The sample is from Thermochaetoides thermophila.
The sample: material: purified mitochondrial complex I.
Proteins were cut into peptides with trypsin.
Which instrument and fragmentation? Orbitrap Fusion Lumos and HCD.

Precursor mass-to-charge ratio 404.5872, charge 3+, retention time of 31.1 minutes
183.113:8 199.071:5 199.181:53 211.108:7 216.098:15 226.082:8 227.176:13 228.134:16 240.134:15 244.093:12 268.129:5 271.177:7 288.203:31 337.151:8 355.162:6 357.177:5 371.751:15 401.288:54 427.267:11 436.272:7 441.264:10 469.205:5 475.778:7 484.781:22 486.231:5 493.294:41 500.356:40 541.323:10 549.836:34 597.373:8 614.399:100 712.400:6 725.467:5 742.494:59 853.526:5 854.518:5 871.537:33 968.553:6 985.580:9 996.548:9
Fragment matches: 614.399 [y5]; 742.494 [y6]; 401.288 [y3]; 199.181 [a2]; 493.294 [y8++]; 500.356 [y4]; 549.836 [y9++]; 871.537 [y7]; 288.203 [y2]; 484.781 [y8-NH3++]; 228.134 [int LN]; 371.751 [y6++]; 216.098 [int NE-CO]; 227.176 [b2]; 244.093 [int NE]; 427.267 [y7-H2O++]; 541.323 [y9-NH3++]; 985.580 [y8]; 597.373 [y5-NH3]; 226.082 [int NE-H2O]; 271.177 [y2-NH3]; 436.272 [y7++]; 968.553 [y8-NH3]; 712.400 [b6]; 357.177 [int LNE]; 486.231 [int NEKN]; 725.467 [y6-NH3]; 853.526 [y7-H2O]; 854.518 [y7-NH3]
Candidate: ILNEKNVLIR, confident, 99%
Monoisotopic mass: 1210.7398 Da | Precursor mass error: +0.0 ppm | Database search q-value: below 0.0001 | Taxon: Chaetomium thermophilum | Order taken from the database: I9-R10